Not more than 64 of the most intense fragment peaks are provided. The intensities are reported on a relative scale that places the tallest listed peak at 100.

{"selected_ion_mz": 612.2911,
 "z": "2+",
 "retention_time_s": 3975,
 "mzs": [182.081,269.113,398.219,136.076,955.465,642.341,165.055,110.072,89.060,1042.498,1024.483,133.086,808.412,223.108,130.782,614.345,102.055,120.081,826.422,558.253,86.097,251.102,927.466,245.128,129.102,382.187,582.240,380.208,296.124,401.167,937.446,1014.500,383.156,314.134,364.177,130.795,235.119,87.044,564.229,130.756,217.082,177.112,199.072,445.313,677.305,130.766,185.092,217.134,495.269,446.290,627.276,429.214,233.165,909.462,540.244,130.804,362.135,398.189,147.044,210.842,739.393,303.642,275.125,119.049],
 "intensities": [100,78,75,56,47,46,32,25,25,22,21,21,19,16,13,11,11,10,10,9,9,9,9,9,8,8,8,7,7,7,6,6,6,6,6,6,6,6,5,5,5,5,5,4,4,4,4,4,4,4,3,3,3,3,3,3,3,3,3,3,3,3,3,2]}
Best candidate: FLHPFPSESY (firm)
Modified residues: none | Formula: C60H78N12O16 | Monoisotopic mass: 1222.5659 Da | Share of listed intensity explained: 77% | Cleavages seen: 7 of 9 | From protein: Single-stranded DNA-binding protein 4 (SSBP4, Q9BWG4) | Residues: 368-377 | Organism: Homo sapiens | Stretches of unproven order: F1-H3
Fragment assignments:
ion	m/z
imm L/I	86.097
imm E	102.055
imm H	110.072
imm F	120.081
imm Y	136.076
y1	182.081
PS internal	185.092
SE-H2O internal	199.072
SE internal	217.082
PF-CO internal	217.134
a2	233.165
HP internal	235.119
PF internal	245.128
y2-H2O	251.102
y2	269.113
PSE-H2O internal	296.124
PSE internal	314.134
b3-H2O	380.208
HPF internal	382.187
b3	398.219
PSES internal	401.167
PFPS internal	429.214
b4	495.269
PFPSE internal	558.253
y5-H2O	564.229
y5	582.240
a5	614.345
b5	642.341
b6	739.393
b7-H2O	808.412
b7	826.422
a8	927.466
b8	955.465
a9	1014.500
b9-H2O	1024.483
b9	1042.498

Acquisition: The sample originates from Homo sapiens. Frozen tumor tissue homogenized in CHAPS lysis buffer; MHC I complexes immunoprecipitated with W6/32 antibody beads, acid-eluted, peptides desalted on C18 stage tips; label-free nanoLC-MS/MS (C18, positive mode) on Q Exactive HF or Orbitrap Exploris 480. Sample conditions: material: lung tumor tissue; clinical group: non-small cell lung carcinoma; extract: MHC class I immunoprecipitation (W6/32), eluted peptides. Which protease was used? None; the peptides were measured undigested.